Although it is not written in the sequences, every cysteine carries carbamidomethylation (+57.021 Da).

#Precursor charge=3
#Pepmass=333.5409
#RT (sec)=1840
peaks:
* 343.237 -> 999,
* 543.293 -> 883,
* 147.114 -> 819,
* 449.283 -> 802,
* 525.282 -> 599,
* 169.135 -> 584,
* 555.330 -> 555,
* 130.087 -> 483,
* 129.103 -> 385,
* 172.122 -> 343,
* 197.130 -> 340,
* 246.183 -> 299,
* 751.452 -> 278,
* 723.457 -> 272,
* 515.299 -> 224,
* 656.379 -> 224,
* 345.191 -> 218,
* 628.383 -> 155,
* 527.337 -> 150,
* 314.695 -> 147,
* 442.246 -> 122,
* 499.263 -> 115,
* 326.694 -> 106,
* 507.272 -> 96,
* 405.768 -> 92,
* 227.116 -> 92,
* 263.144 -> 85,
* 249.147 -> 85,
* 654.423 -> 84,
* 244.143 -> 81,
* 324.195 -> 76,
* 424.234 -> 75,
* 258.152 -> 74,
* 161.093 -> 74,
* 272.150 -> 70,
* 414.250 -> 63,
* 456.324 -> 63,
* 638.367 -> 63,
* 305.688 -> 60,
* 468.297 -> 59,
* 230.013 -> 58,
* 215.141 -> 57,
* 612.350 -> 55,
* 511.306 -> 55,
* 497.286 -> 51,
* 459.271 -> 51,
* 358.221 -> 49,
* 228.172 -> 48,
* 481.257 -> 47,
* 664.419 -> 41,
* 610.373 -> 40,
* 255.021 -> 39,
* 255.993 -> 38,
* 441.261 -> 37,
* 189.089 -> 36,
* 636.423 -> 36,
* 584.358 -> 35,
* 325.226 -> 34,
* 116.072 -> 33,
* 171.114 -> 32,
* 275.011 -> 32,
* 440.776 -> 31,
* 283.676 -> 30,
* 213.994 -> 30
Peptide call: TSRPTLPVK (confident, 99%)
Monoisotopic mass: 997.5920 Da
Precursor error: +8.8 ppm
Bond coverage: 8 of 8
Protein's organism: Homo sapiens
Precursor neutral mass: 997.601 Da
Matched peaks: 129.103 is y1-H2O, 130.087 is y1-NH3, 147.114 is y1, 161.093 is a2, 169.135 is int(PV-CO), 172.122 is y3++, 189.089 is b2, 197.130 is int(PV), 215.141 is int(TL), 228.172 is y2-H2O, 244.143 is int(SR), 246.183 is y2, 263.144 is b5-H2O++, 272.150 is b5++, 325.226 is y3-H2O, 343.237 is y3, 345.191 is b3, 405.768 is y7++, 414.250 is a4, 424.234 is b4-H2O, 442.246 is b4, 449.283 is y8++, 456.324 is y4, 468.297 is int(RPTL), 515.299 is a5, 525.282 is b5-H2O, 543.293 is b5, 628.383 is a6, 638.367 is b6-H2O, 654.423 is y6, 656.379 is b6

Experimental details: Derived from Homo sapiens. The fragmentation method was HCD.